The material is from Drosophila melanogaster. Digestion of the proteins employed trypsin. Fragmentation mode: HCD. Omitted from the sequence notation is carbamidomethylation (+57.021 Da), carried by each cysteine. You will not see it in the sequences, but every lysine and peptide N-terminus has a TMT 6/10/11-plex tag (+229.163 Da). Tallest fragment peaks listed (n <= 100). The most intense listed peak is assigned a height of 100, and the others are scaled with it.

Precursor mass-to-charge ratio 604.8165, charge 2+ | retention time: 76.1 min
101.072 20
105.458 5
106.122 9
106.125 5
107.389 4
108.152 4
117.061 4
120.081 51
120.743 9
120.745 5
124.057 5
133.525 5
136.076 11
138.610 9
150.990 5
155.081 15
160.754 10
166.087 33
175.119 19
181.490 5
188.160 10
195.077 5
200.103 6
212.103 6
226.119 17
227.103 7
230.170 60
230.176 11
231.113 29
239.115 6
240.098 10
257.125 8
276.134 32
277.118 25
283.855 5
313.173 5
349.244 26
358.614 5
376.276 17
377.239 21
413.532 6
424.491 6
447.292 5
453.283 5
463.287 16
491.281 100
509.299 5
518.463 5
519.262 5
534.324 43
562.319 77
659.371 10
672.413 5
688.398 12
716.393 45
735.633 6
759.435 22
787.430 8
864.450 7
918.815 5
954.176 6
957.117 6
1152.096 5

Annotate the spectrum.
- 101.072: imm Q
- 120.081: imm F
- 155.081: internal PG
- 166.087: y1
- 200.103: internal AQ
- 226.119: internal APG
- 230.170: cleaved tag
- 257.125: internal QQ
- 276.134: y2-H2O
- 277.118: y2-NH3
- 349.244: a1
- 377.239: b1
- 463.287: a2
- 491.281: b2
- 534.324: a3
- 562.319: b3
- 659.371: b4
- 688.398: a5
- 716.393: b5
- 759.435: a6
- 787.430: b6

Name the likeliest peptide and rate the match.
FNAPGAQQF (firm, 99%)

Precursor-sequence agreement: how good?
Using the theoretical m/z of 604.8167, one obtains an error of -0.3 ppm.

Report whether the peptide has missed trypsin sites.
Missed sites: 0.

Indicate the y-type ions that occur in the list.
y1.

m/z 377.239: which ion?
The identity of the m/z 377.239 peak is b1: the first residue (F), charge 1+.